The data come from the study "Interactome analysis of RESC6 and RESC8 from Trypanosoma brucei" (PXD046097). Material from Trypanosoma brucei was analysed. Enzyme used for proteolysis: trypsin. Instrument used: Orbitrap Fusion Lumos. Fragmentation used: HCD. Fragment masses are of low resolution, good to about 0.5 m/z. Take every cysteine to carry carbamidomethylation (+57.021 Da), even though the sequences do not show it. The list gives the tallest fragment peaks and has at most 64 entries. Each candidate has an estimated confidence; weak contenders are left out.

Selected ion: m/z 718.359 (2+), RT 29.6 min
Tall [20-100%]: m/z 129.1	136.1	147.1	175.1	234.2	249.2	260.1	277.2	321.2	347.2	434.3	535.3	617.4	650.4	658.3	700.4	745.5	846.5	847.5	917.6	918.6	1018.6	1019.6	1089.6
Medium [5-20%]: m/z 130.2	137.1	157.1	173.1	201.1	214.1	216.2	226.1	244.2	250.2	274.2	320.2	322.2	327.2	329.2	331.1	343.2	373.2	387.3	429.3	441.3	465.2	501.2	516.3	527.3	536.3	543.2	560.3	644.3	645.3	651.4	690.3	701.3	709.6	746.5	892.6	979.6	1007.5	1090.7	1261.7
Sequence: SSGDATATQTELVR (99%)
Calculated mass: 1434.6951 Da; Cleavages seen: 10 of 13; Measured neutral mass: 1434.703 Da; Order not fixed by the main ion series: G3-D4, V13-R14
Explained peaks: 147.1: a2, 157.1: b2-H2O, 175.1: b2 or y1, 214.1: b3-H2O, 274.2: y2, 329.2: b4-H2O, 347.2: b4, 387.3: y3, 501.2: b6-H2O, 516.3: y4, 617.4: y5, 709.6: p-H2O++, 745.5: y6, 746.5: y6 13C, 846.5: y7, 847.5: y7 13C, 917.6: y8, 918.6: y8 13C, 1018.6: y9, 1019.6: y9 13C, 1089.6: y10, 1090.7: y10 13C, 1261.7: y12